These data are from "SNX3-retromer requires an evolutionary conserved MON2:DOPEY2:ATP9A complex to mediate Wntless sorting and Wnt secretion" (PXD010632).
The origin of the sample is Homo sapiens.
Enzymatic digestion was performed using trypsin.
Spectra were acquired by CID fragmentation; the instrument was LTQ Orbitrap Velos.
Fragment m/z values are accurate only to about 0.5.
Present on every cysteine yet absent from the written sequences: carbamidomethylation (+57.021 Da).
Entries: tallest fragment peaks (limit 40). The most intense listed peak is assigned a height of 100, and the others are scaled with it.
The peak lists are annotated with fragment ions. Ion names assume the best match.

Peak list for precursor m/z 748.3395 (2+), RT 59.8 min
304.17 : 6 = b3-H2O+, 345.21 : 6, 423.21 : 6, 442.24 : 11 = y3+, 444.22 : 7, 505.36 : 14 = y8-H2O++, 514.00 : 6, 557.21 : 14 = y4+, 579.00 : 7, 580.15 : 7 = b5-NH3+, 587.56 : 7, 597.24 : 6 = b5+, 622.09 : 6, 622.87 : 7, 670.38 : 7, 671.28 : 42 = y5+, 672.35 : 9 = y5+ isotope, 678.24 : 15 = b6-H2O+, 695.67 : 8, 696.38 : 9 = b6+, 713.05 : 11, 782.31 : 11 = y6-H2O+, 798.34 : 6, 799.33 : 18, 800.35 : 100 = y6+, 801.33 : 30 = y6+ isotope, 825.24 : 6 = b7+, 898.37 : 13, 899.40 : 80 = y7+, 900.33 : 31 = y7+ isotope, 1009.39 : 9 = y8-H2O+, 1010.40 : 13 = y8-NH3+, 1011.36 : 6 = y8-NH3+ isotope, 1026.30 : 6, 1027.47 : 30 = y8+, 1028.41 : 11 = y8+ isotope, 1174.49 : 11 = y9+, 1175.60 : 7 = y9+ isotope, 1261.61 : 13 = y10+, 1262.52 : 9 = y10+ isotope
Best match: YASFQVENDQER[+10.0083] [99%]
Modifications: a heavy SILAC label on R12 | Formula: C57[13C]6H92N14[15N]4O24 | Calculated mass: 1494.6615 Da | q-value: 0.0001 | Neutral mass: 1494.664 Da